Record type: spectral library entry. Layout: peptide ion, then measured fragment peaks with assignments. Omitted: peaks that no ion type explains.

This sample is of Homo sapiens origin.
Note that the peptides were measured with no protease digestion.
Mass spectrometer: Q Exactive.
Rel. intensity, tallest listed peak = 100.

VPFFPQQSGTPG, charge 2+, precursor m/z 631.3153
101.071 3 imm(Q)
120.081 10 imm(F)
155.081 1 y2-18
169.133 4 a2
173.092 100 y2
197.129 6 b2
198.122 1 PQ-28 internal
217.134 6 PF-28 internal
226.118 13 PQ internal
245.128 12 PF internal
274.140 2 y3
313.151 2 y4-18
326.184 3 b3-18
344.197 6 b3
354.177 15 PQQ internal
392.196 11 PFF internal
441.208 5 PQQS internal
463.270 6 a4
491.266 8 b4
498.231 3 PQQSG internal
501.247 1 FPQQ internal
599.277 3 PQQSGT internal
617.307 3 PFFPQ internal
716.376 6 b6
745.366 2 PFFPQQ internal
753.351 8 y8-18
844.433 3 b7
900.422 3 y9-18
913.454 2 b8-18
988.485 2 b9
1071.529 2 b10-18
P(correct): 99%

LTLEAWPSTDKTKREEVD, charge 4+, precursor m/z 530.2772
157.098 3 PS-28 internal
159.093 42 imm(W)
167.082 2 PS-18 internal
185.093 3 PS internal
187.145 20 a2
197.130 5 b2-18
201.088 2 EA internal
215.140 16 b2
230.130 3 AW-28 internal
243.135 9 LE internal
258.125 4 AW internal
310.214 3 b3-18
314.173 7 LEA internal
326.172 2 TLE-18 internal
344.183 4 TLE internal
379.200 2 y6-18^2
401.169 5 PSTD internal
415.222 6 TLEA internal
457.270 2 b4
510.296 3 b5-18
647.303 5 y5
775.399 7 y6
858.437 2 y7-18
876.447 16 y7
986.534 2 y8-18
1004.542 20 y8
1119.571 11 y9
1202.610 6 y10-18
1220.620 16 y10
1307.649 37 y11
1386.703 16 y12-18
1404.705 100 y12
1573.759 3 y13-17
1590.786 7 y13
1661.825 6 y14
1772.869 3 y15-18
1790.865 6 y15
P(correct): 90%

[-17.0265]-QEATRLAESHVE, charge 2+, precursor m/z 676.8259
102.056 4 imm(E)
110.072 91 imm(H)
130.050 2 y1-18
145.097 2 AT-28 internal
148.061 6 y1
155.082 7 AT-18 internal
173.092 2 AT internal
197.104 9 SH-28 internal
209.141 2 HV-28 internal
225.099 5 SH internal
237.135 3 HV internal
247.129 8 y2
324.165 3 SHV internal
384.189 4 y3
471.218 4 y4
569.268 5 b5
682.352 6 b6
753.392 11 b7
854.439 6 a8
882.433 50 b8
923.457 3 y8-17
941.469 17 a9
951.454 31 b9-18
969.465 100 b9
1023.514 2 y9-18
1078.527 70 a10
1088.510 18 b10-18
1106.523 52 b10
1205.602 6 b11
1223.599 3 y11-18
P(correct): 99%

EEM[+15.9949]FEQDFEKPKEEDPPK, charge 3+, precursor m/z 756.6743
195.113 3 PP internal
213.088 3 DP internal
226.155 10 y2-18
231.097 6 a2
241.082 4 b2-18
244.166 30 y2
259.095 3 b2
277.086 3 EM[+15.9949] internal
277.119 5 FE internal
323.208 5 y3-18
341.219 100 y3
388.117 36 b3-18
406.128 4 b3
520.202 4 FEQD internal
535.185 3 b4-18
599.268 18 PKEED internal
939.480 17 y8
1067.582 4 y9
1343.676 5 y11
1458.713 3 y12
1569.753 5 y13-17
1586.766 3 y13
1697.789 3 y14-18
1715.813 8 y14
1862.879 9 y15
P(correct): 99%